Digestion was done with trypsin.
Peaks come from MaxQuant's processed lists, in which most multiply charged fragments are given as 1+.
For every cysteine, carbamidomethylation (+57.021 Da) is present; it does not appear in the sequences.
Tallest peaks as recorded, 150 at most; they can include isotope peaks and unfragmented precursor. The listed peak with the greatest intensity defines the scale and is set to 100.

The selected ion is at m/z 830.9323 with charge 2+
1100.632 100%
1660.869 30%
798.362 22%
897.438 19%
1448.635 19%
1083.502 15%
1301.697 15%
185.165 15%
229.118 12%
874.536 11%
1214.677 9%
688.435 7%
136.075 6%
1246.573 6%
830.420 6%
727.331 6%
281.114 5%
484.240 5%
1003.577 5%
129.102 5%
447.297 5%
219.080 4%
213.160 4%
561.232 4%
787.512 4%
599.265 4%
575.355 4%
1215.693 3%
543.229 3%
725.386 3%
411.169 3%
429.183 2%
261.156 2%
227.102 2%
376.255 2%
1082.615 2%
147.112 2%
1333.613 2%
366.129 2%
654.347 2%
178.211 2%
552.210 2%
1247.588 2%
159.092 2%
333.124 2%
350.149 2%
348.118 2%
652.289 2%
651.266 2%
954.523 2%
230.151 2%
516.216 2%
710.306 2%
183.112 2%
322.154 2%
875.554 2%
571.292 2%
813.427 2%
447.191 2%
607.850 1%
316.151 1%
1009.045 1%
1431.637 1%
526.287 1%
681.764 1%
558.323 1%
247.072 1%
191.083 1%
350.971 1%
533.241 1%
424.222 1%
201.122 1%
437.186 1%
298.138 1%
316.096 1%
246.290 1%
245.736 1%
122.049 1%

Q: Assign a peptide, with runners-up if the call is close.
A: LDMSNPESVLQATKK (0.99)

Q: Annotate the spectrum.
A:
ion	m/z
y1-H2O+	129.102
y1+	147.112
int(VL-CO)	185.165
int(MS-CO)	191.083
a2+	201.122
int(VL)	213.160
int(MS)	219.080
int(PE)	227.102
b2+	229.118
int(TK)	230.151
int(ESV-H2O)	298.138
int(ESV)	316.151
int(MSN)	333.124
y3+	376.255
b4-H2O+	429.183
b4+	447.191
y4+	447.297
int(PESVL)	526.287
a5+	533.241
b5-H2O+	543.229
y5-NH3+	558.323
b5+	561.232
y5+	575.355
int(PESVLQ)	654.347
y6+	688.435
y7+	787.512
y8+	874.536
y9+	1003.577
y10-H2O+	1082.615
y10+	1100.632
y11+	1214.677
y12+	1301.697
precursor+	1660.869

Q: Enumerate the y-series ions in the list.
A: y1, y3, y4, y5, y6, y7, y8, y9, y10, y11 and y12.